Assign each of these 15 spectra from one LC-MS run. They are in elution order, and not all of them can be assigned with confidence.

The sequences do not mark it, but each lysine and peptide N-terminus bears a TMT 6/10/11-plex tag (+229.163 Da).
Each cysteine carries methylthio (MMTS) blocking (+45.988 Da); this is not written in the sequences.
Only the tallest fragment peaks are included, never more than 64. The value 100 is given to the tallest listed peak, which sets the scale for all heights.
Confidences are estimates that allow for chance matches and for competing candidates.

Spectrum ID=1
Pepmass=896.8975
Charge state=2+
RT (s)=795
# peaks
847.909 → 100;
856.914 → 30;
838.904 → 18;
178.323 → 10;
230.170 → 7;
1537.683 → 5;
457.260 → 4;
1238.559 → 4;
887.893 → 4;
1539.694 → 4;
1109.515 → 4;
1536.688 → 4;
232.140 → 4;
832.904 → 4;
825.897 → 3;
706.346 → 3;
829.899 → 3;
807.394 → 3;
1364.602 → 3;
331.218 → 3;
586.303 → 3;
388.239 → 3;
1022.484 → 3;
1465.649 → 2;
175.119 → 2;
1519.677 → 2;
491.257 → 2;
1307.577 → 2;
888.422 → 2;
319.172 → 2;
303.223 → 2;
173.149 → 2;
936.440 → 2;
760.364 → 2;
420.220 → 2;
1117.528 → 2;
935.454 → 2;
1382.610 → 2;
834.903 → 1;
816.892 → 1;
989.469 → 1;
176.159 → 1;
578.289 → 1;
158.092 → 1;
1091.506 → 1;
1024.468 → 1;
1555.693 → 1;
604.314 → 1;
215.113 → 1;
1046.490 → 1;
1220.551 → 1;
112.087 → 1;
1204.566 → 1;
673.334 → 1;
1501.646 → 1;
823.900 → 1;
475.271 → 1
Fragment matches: 847.91 precursor-H3PO4 2+, 230.17 cleaved tag, 457.26 b3-H3PO4, 1238.56 y13, 887.89 precursor-H2O 2+, 1109.52 y12, 232.14 y2, 706.35 y8, 807.39 y9, 1364.60 y15-H3PO4, 331.22 b1, 586.30 b4-H3PO4, 388.24 b2, 1022.48 y11, 175.12 y1, 491.26 y5, 1307.58 y14-H3PO4, 888.42 b7-H3PO4, 319.17 y3, 303.22 a1, 760.36 b6-H3PO4, 420.22 y4, 1117.53 b10-H3PO4, 935.45 y10, 989.47 b8-H3PO4, 578.29 y6, 158.09 y1-NH3, 1091.51 y12-H2O, 215.11 y2-NH3, 1046.49 b9-H3PO4, 1220.55 y13-H2O, 112.09 R-NH3 immonium, 1204.57 b11-H3PO4, 673.33 b5-H3PO4
Match: TGS(ph)ESSQTGASATSGR
Certainty: favoured, 75%
Alternatives: TGSES(ph)SQTGASATSGR - outside chance, 25%

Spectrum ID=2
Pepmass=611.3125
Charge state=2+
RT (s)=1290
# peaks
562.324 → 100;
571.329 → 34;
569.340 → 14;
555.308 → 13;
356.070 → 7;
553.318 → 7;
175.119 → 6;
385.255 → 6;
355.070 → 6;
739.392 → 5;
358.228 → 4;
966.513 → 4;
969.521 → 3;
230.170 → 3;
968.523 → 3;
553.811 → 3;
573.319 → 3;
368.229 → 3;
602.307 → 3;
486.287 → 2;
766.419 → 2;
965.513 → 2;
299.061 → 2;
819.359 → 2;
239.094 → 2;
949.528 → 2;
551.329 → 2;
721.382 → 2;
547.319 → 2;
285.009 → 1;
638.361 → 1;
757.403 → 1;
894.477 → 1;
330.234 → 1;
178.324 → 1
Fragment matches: 562.32 precursor-H3PO4 2+, 569.34 y5, 555.31 b3-H3PO4, 175.12 y1, 385.26 y3, 739.39 b5-H3PO4, 358.23 b1, 230.17 cleaved tag, 368.23 y3-NH3, 602.31 precursor-H2O 2+, 486.29 b2, 766.42 y7-H3PO4, 819.36 b5-H2O, 949.53 b7-H3PO4, 551.33 y5-H2O, 638.36 y6-H3PO4, 330.23 a1
Match: QQS(ph)PSPIR
Certainty: probable, 95%
Alternatives: QQSPS(ph)PIR - outside chance, 5%
Monoisotopic mass: 1220.6117 Da; Bond coverage: 5 of 7; Order not shown by the fragments: P4-S5, P6-I7

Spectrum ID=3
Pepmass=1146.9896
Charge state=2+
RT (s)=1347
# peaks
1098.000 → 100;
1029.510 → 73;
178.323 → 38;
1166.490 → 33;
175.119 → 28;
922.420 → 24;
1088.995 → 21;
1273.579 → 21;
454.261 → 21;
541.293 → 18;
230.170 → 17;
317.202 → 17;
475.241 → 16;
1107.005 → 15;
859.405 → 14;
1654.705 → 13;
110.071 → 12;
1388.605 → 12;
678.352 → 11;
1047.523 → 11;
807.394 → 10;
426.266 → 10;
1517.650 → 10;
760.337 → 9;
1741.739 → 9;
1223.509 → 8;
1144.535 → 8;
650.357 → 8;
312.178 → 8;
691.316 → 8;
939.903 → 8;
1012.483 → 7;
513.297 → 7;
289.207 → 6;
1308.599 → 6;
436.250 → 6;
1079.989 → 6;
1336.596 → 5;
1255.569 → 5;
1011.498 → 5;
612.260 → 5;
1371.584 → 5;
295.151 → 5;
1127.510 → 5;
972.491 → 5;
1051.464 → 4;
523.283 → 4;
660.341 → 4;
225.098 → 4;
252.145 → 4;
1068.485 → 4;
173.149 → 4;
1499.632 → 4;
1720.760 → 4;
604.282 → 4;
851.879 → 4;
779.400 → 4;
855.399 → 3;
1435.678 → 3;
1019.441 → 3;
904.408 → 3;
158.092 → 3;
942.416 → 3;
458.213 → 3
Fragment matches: 1098.00 precursor-H3PO4 2+, 1029.51 y9-H3PO4, 1166.49 b8, 175.12 y1, 922.42 b6, 1273.58 y11-H3PO4, 454.26 b2, 541.29 b3, 230.17 cleaved tag, 317.20 b1, 475.24 y3, 859.41 y7-H3PO4, 1654.71 y14-H3PO4, 110.07 H immonium, 1388.61 y12-H3PO4, 678.35 b4, 807.39 b5, 426.27 a2, 1517.65 y13-H3PO4, 760.34 y6-H3PO4, 1741.74 y15-H3PO4, 1223.51 b9, 1144.54 y10-H3PO4, 650.36 a4, 312.18 y2, 691.32 y5, 939.90 y16-H3PO4 2+, 513.30 a3, 289.21 a1, 1308.60 a10, 436.25 b2-H2O, 1336.60 b10, 612.26 b9 2+, 295.15 y2-NH3, 972.49 y8-H3PO4, 1051.46 b7, 523.28 b3-H2O, 660.34 b4-H2O, 225.10 int(HS), 1720.76 b14-H3PO4, 604.28 y4, 779.40 a5, 904.41 b6-H2O, 158.09 y1-NH3, 942.42 b15-H3PO4 2+, 458.21 y3-NH3
Match: SHSHEDEDGIVS(ph)SEYHR
Certainty: probable, 95%
Monoisotopic mass: 2291.9647 Da; Bond coverage: 15 of 16; Order not shown by the fragments: V11-S12

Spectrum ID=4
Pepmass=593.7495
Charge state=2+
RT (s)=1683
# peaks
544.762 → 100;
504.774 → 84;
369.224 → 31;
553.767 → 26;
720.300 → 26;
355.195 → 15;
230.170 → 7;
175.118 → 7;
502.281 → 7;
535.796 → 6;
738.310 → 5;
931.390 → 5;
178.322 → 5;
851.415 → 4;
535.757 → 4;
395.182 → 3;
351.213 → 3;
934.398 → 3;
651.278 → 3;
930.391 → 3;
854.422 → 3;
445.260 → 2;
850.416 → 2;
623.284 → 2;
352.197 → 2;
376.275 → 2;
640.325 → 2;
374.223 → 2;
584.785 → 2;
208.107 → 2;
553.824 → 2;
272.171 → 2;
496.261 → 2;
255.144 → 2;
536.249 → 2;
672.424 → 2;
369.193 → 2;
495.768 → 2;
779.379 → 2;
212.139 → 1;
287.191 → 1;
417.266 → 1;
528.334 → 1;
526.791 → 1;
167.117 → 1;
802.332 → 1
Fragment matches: 544.76 precursor-H3PO4 2+, 369.22 y3, 720.30 b6-H3PO4, 230.17 cleaved tag, 175.12 y1, 502.28 b4, 351.21 y3-H2O, 651.28 b5, 445.26 b3, 623.28 a5, 352.20 y3-NH3, 374.22 b2, 272.17 y2, 255.14 y2-NH3, 287.19 b1, 417.27 a3, 802.33 y8-H3PO4
Match: GSAGCS(ph)PPR
Certainty: secure, 99%
Monoisotopic mass: 1185.4875 Da; Bond coverage: 8 of 8; Order not shown by the fragments: none

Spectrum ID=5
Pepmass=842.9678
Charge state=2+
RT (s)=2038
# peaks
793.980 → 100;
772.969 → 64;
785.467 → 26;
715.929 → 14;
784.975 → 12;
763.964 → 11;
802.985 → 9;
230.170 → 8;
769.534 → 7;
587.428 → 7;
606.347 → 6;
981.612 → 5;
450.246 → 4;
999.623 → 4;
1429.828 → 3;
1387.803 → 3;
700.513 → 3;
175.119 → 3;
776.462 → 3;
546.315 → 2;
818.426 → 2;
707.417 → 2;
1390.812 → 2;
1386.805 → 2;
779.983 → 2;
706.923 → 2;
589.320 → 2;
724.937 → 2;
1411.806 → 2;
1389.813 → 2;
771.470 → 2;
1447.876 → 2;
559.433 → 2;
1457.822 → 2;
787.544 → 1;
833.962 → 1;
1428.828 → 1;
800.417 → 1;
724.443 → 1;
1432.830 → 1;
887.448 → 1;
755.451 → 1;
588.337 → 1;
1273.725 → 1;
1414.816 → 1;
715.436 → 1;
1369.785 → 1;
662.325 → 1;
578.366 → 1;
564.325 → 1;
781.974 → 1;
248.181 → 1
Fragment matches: 793.98 precursor-H3PO4 2+, 230.17 cleaved tag, 769.53 b3-H3PO4, 587.43 b1, 606.35 y4, 981.61 b5-H3PO4, 450.25 y3, 700.51 b2, 175.12 y1, 818.43 y6, 706.92 b8-H3PO4 2+, 589.32 y4-NH3, 559.43 a1, 833.96 precursor-H2O 2+, 800.42 y6-H2O, 887.45 y7-H3PO4, 588.34 y4-H2O
Match: KIS(ph)PDRFQR
Certainty: secure, 99%
Monoisotopic mass: 1683.9227 Da; Bond coverage: 6 of 8; Order not shown by the fragments: P4-D5, F7-Q8

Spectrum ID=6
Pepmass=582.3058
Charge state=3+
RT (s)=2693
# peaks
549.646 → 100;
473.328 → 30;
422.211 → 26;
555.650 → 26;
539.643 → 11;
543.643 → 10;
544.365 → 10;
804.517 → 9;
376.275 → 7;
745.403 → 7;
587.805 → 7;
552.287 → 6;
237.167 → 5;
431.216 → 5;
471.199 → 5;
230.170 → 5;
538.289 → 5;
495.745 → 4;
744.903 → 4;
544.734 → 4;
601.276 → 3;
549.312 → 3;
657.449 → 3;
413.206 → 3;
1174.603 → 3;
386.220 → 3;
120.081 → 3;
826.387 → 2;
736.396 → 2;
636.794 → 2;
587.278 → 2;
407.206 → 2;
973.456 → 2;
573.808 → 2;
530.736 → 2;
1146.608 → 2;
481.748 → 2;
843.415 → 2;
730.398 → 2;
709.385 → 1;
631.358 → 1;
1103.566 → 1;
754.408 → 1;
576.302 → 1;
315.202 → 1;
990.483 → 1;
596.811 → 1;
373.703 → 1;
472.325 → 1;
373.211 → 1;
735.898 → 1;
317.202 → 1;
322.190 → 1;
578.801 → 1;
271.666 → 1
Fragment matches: 549.65 precursor-H3PO4 3+, 473.33 y2, 422.21 b6-H3PO4 2+, 544.37 y3, 804.52 y5, 376.28 y1, 587.81 b9-H3PO4 2+, 552.29 b8-H3PO4 2+, 237.17 y2 2+, 471.20 b6 2+, 230.17 cleaved tag, 495.75 b7-H3PO4 2+, 544.73 b7 2+, 601.28 b8 2+, 657.45 y4, 1174.60 b9-H3PO4, 386.22 b2-H3PO4, 120.08 F immonium, 636.79 b9 2+, 843.42 b6-H3PO4, 631.36 y9 2+, 1103.57 b8-H3PO4, 576.30 precursor-H2O 3+, 990.48 b7-H3PO4, 317.20 b1, 271.67 b3-H3PO4 2+
Match: SS(ph)REGDFLAPK
Certainty: probable, 95%
Monoisotopic mass: 1743.8962 Da; Bond coverage: 7 of 10; Order not shown by the fragments: R3-D6

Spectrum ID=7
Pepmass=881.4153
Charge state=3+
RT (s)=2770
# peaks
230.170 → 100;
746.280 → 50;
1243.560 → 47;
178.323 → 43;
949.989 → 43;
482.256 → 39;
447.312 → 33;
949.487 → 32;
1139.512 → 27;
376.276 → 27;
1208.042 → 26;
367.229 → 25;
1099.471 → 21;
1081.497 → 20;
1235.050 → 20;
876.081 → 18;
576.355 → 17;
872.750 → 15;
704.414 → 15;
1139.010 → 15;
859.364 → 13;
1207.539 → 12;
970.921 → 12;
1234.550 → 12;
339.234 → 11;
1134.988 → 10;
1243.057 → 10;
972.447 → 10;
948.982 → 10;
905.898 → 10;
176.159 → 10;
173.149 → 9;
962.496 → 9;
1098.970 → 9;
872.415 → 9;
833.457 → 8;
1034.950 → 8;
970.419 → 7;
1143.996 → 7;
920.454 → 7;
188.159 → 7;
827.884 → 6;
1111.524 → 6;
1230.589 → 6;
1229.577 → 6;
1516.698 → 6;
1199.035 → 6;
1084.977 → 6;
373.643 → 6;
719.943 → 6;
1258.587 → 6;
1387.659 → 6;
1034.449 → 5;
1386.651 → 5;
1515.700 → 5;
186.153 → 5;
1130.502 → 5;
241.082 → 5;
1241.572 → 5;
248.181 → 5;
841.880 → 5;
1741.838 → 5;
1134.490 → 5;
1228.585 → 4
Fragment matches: 230.17 cleaved tag, 746.28 b4, 482.26 b2, 447.31 y2, 376.28 y1, 367.23 b1, 576.36 y3, 859.36 b5, 339.23 a1, 972.45 b6, 948.98 y13 2+, 1111.52 b7-NH3, 373.64 b4 2+
Match: HDCDLLREQYEEEMEAK
Certainty: secure, 99%
Monoisotopic mass: 2641.2228 Da; Bond coverage: 8 of 16; Order not shown by the fragments: C3-D4, R7-M14

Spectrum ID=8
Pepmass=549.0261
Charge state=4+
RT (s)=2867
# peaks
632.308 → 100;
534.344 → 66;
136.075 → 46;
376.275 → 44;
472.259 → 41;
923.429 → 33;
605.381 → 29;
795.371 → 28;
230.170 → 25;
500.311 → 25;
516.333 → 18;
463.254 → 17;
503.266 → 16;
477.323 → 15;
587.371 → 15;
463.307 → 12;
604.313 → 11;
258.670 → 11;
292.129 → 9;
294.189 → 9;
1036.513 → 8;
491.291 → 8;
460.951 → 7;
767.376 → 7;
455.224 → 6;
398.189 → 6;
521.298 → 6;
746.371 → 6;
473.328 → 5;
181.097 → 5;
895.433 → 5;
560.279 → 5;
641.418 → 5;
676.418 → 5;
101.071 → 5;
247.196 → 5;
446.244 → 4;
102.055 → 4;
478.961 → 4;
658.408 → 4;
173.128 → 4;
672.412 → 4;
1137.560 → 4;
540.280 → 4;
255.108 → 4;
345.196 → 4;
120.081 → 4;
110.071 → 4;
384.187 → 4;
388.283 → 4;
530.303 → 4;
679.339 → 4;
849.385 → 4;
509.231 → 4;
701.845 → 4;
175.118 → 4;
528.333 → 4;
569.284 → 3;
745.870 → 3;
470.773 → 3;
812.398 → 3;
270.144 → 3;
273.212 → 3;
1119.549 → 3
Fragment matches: 632.31 b4, 534.34 y3, 136.08 Y immonium, 376.28 y1, 923.43 b6, 605.38 y4, 795.37 b5, 230.17 cleaved tag, 516.33 y3-H2O, 503.27 b3, 477.32 y2, 587.37 y4-H2O, 604.31 a4, 258.67 y3-H2O 2+, 292.13 int(YQ), 294.19 y4-H2O 2+, 1036.51 b7, 767.38 a5, 895.43 a6, 676.42 y5, 101.07 Q immonium, 446.24 b2, 102.06 E immonium, 658.41 y5-H2O, 1137.56 b8, 345.20 b1, 530.30 y9-H3PO4 2+, 1119.55 b8-H2O
Match: DTGEYQLTVS(ph)NAAGTK
Certainty: probable, 95%
Monoisotopic mass: 2192.0768 Da; Bond coverage: 13 of 15; Order not shown by the fragments: V9-N11

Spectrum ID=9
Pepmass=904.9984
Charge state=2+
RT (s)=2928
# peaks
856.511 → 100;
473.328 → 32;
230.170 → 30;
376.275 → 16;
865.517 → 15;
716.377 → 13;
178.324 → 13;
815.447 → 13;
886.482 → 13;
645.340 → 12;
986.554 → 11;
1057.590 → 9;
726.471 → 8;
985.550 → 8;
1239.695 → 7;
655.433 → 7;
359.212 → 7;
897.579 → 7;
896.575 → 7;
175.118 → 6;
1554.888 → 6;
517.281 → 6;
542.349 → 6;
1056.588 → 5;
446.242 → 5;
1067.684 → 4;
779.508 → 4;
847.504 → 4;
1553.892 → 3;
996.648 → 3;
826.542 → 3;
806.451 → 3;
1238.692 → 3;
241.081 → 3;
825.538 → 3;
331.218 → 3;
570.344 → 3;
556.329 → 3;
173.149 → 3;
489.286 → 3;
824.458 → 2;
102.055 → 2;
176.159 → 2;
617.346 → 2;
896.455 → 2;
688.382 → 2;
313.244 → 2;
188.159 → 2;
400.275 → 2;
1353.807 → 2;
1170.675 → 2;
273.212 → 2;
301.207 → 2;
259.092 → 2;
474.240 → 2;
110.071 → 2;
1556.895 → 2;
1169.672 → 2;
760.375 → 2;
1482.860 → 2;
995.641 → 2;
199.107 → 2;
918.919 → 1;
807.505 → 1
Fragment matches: 473.33 y2, 230.17 cleaved tag, 376.28 y1, 716.38 b5, 815.45 b6, 886.48 b7, 645.34 b4, 726.47 y5-H3PO4, 985.55 b8, 655.43 y4-H3PO4, 359.21 b1, 897.58 y7-H3PO4 13C, 896.58 y7-H3PO4, 517.28 b3, 542.35 y3-H3PO4, 1056.59 b9, 446.24 b2, 1238.69 b11-H3PO4, 825.54 y6-H3PO4, 331.22 a1, 489.29 a3, 102.06 E immonium, 617.35 a4, 688.38 a5, 1170.68 b10 13C, 1169.67 b10, 995.64 y8-H3PO4
Match: ESAQAVAVALS(ph)PK
Certainty: secure, 99%
Monoisotopic mass: 1807.9851 Da; Bond coverage: 12 of 12; Order not shown by the fragments: none

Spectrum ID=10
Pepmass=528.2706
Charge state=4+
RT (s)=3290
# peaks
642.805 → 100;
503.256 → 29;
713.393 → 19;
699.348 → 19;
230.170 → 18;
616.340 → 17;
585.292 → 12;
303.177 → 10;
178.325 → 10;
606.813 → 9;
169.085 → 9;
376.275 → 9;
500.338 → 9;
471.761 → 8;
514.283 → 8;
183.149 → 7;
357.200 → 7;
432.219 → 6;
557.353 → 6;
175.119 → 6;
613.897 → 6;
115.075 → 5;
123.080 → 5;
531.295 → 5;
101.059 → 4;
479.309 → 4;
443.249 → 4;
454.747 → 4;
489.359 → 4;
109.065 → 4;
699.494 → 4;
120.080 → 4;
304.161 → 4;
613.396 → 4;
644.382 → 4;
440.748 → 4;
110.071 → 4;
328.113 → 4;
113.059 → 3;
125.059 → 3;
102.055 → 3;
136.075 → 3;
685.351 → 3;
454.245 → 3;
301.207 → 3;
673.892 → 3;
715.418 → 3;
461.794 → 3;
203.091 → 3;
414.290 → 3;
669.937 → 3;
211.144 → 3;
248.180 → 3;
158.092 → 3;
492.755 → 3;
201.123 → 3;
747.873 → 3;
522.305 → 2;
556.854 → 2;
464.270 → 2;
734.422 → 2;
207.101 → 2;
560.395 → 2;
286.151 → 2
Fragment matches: 642.81 b9 2+, 503.26 y4, 713.39 y6, 699.35 b10 2+, 230.17 cleaved tag, 616.34 y5, 585.29 b8 2+, 303.18 y2, 183.15 int(LP-CO), 357.20 y6 2+, 432.22 y3, 175.12 y1, 120.08 F immonium, 102.06 E immonium, 136.08 Y immonium, 454.25 b6 2+, 301.21 b1, 211.14 int(LP), 158.09 y1-NH3, 747.87 b11 2+, 464.27 b2, 286.15 y2-NH3
Match: AYTGREFDDLPLAEQR
Certainty: probable, 90%
Monoisotopic mass: 2109.0694 Da; Bond coverage: 11 of 15; Order not shown by the fragments: T3-E6, F7-D8

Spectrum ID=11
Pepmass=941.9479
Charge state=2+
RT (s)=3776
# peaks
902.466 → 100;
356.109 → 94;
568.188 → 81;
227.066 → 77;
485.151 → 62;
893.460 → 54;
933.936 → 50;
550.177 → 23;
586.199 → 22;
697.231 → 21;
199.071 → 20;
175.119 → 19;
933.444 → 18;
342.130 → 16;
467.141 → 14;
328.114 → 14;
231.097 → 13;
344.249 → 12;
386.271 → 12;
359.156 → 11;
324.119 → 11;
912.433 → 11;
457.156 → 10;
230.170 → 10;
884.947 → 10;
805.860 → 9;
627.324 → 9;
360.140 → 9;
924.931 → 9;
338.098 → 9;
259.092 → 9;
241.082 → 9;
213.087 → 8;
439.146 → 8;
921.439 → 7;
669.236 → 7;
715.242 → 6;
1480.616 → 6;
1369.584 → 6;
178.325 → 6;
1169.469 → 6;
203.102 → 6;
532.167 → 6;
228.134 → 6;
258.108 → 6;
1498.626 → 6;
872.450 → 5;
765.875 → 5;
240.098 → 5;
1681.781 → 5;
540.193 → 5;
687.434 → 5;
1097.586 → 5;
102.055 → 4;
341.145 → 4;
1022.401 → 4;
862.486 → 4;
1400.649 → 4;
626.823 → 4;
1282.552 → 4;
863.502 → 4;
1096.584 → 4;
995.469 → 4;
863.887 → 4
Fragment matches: 175.12 y1, 933.44 precursor-NH3 2+, 386.27 b1, 230.17 cleaved tag, 1480.62 y11-NH3, 102.06 E immonium, 862.49 b5, 626.82 b8 2+
Match: RESIFCIQY(ph)NVR
Certainty: probable, 85%
Monoisotopic mass: 1881.8834 Da; Bond coverage: 4 of 11; Order not shown by the fragments: E2-F5, C6-Q8, Y9-V11

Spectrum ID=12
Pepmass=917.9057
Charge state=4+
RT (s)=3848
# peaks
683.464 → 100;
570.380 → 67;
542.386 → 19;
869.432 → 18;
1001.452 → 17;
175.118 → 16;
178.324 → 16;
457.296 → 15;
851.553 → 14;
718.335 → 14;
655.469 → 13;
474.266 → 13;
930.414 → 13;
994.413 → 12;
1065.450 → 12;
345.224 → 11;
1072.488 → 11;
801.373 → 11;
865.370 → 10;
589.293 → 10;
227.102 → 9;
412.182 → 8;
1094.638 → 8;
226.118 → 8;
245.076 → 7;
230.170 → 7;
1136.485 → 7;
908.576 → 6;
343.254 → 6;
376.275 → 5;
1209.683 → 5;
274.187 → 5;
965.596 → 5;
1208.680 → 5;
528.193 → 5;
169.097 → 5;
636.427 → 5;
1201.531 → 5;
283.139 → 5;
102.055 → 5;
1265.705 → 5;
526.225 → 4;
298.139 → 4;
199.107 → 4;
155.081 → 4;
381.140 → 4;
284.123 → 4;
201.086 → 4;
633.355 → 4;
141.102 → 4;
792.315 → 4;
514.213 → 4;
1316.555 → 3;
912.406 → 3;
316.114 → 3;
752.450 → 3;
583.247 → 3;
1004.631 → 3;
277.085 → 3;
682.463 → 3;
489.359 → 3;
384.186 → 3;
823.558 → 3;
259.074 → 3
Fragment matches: 683.46 b5, 570.38 b4, 542.39 a4, 1001.45 y9-CH4SO, 175.12 y1, 457.30 b3, 851.55 b7, 718.34 y6, 655.47 a5, 474.27 y4, 930.41 y8-CH4SO, 994.41 y8, 1065.45 y9, 345.22 y3, 1072.49 y10-CH4SO, 801.37 y7-CH4SO, 865.37 y7, 589.29 y5, 227.10 int(PE), 412.18 int(PAGGE), 1094.64 b10, 226.12 int(PAG), 245.08 int(DE), 230.17 cleaved tag, 1136.49 y10, 908.58 b8, 343.25 b1, 1209.68 b11 13C, 274.19 y2, 965.60 b9, 1208.68 b11, 169.10 int(PA), 1201.53 y11-CH4SO, 283.14 int(PAGG), 102.06 E immonium, 1265.71 b12, 526.23 int(PAGGEN), 298.14 int(PEA), 199.11 int(PE-CO), 155.08 int(GP), 284.12 int(GPE), 201.09 int(EA), 141.10 int(PA-CO), 514.21 int(PEATD), 1316.56 y12-CH4SO, 316.11 int(DEA), 277.09 int(EM(ox)), 823.56 a7, 259.07 int(EM(ox)-H2O)
Match: LGGLLPAGGENGPEATDVS(ph)DEDEAAEM(ox)EDEAVR
Certainty: favoured, 65%
Alternatives: LGGLLPAGGENGPEAT(ph)DVSDEDEAAEM(ox)EDEAVR - outside chance, 35%

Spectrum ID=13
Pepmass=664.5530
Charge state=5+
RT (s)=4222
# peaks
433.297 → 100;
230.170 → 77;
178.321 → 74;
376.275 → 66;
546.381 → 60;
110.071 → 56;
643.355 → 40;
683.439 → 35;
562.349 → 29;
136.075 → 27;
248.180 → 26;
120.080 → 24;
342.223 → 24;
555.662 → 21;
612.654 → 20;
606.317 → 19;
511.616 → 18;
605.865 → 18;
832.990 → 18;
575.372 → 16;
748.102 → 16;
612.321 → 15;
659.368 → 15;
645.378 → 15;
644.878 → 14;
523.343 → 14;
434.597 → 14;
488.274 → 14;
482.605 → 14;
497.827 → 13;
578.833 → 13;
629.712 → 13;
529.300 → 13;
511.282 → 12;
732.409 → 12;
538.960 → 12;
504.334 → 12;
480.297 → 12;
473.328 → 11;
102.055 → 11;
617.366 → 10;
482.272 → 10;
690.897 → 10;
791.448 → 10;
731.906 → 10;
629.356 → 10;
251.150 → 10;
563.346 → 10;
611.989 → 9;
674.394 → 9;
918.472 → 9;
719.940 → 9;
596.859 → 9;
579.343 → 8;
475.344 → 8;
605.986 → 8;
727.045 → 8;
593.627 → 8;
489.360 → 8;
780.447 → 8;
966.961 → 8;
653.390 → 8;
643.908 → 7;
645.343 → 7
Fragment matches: 433.30 y2, 230.17 cleaved tag, 376.28 y1, 546.38 y3, 110.07 H immonium, 683.44 y4, 562.35 b5 2+, 136.08 Y immonium, 120.08 F immonium, 342.22 y4 2+, 605.87 b6 2+, 645.38 y9 2+ 13C, 644.88 y9 2+, 488.27 b8 3+, 497.83 b4 2+, 732.41 b8 2+ 13C, 102.06 E immonium, 731.91 b8 2+, 251.15 int(LH), 563.35 y8 2+, 674.39 b7 2+, 596.86 b6-H2O 2+
Match: FIFKESHDS(ph)TSNVYTVELHIGK
Certainty: outside chance, 30%
Alternatives: FIFKESHDSTS(ph)NVYTVELHIGK - outside chance, 30%; FIFKESHDSTSNVY(ph)TVELHIGK - outside chance, 25%; FIFKESHDST(ph)SNVYTVELHIGK - outside chance, 15%

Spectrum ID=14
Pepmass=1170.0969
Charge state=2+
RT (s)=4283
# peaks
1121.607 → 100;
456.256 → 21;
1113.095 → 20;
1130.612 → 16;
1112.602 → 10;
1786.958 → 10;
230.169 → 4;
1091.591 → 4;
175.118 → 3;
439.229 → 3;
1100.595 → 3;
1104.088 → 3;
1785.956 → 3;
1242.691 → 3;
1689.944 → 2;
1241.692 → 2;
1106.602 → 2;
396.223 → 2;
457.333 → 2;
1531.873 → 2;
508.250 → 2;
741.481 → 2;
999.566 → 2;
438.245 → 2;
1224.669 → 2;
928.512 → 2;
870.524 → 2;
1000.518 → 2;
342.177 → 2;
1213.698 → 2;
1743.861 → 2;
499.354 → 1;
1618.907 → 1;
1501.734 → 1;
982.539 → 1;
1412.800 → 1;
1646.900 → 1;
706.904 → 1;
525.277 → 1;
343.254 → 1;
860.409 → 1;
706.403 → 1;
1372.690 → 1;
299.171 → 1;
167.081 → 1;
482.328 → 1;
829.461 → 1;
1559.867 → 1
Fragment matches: 456.26 y4, 230.17 cleaved tag, 175.12 y1, 439.23 y4-NH3, 1785.96 b14-H3PO4, 1242.69 b8 13C, 1241.69 b8, 741.48 b4, 999.57 b6, 438.25 y4-H2O, 1224.67 b8-NH3, 870.52 b5, 1000.52 y10-H3PO4, 342.18 y3-NH3, 1213.70 a8, 499.35 b2, 982.54 b6-NH3, 706.90 b10 2+ 13C, 525.28 y5-H3PO4, 343.25 b1, 706.40 b10 2+, 482.33 b2-NH3
Match: LRLEEELELGFSAS(ph)PPSR
Certainty: secure, 98%
Monoisotopic mass: 2338.1773 Da; Bond coverage: 9 of 17; Order not shown by the fragments: L3-E4, L7-E8, L9-G10, F11-S14, P15-S17

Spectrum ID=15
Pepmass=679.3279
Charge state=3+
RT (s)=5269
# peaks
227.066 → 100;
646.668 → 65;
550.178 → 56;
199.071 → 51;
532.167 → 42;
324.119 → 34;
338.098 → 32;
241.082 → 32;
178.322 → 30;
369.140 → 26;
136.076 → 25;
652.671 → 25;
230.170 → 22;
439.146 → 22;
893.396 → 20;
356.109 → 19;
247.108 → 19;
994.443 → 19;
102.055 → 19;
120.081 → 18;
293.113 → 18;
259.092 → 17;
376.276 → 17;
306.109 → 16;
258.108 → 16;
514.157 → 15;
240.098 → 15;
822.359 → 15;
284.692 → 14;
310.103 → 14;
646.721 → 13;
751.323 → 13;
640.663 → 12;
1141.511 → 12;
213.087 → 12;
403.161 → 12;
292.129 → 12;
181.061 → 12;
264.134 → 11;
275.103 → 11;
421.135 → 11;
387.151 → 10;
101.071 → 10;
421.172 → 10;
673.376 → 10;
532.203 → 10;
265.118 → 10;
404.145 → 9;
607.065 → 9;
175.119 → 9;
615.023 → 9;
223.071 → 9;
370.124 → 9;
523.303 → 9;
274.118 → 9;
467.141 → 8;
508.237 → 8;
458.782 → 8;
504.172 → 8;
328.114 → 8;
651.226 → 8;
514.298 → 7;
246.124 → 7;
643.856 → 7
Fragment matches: 646.67 precursor-H3PO4 3+, 324.12 y2, 230.17 cleaved tag, 893.40 y8, 994.44 y9, 102.06 E immonium, 120.08 F immonium, 822.36 y7, 284.69 b3-H3PO4 2+, 751.32 y6, 1141.51 y10, 101.07 Q immonium, 175.12 y1, 523.30 b7-H3PO4 2+, 508.24 y4
Match: RLS(ph)TQFTAANELACR
Certainty: probable, 95%
Monoisotopic mass: 2034.9583 Da; Bond coverage: 8 of 14; Order not shown by the fragments: R1-Q5, N10-E11, L12-A13

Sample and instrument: Origin (species): Mus musculus. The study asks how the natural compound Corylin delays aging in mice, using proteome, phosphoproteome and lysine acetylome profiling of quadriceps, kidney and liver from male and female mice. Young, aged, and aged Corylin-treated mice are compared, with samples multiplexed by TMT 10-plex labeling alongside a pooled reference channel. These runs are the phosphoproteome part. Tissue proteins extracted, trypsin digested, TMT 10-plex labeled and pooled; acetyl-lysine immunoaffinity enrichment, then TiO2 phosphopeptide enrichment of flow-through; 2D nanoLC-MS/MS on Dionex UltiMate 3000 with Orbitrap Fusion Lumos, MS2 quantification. Conditions of this sample: strain: C57BL/6J; material: quadriceps muscle; extract: TiO2 phosphopeptide enrichment (acetyl-lysine flow-through); sex: female; mixed groups: young, aged, aged + Corylin, pooled reference. Digestion protease: trypsin. Acquisition instrument: Orbitrap Fusion Lumos.